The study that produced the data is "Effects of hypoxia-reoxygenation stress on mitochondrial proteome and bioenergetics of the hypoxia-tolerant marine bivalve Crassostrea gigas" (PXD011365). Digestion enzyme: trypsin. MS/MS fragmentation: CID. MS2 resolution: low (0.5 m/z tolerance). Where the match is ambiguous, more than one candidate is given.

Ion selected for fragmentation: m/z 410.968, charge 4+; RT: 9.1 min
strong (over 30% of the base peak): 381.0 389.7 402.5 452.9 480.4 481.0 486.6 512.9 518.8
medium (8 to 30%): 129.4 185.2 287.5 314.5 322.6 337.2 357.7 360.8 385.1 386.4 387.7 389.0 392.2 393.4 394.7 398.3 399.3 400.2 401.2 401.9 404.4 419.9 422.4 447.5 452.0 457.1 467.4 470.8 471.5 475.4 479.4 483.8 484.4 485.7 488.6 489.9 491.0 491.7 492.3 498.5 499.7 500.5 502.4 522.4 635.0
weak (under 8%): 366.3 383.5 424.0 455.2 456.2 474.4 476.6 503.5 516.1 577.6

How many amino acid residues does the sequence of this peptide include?
Its length is 16 residues.

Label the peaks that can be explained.
185.2 → b2
381.0 → y11^3+
404.4 → y3
422.4 → y8^2+
452.9 → y13^3+
455.2 → b9-H2O^2+
470.8 → y9^2+
474.4 → a5
475.4 → y4
476.6 → y4 iso1
486.6 → y14^3+
502.4 → b5
518.8 → y15^3+
635.0 → y12^2+

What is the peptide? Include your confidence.
SPTSEAKPEAPAAEKK, probability 0.99

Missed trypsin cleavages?
The peptide has 1, after K15.

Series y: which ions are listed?
y3, y4, y8, y9, y11, y12, y13, y14 and y15.

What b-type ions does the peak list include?
b2 and b5.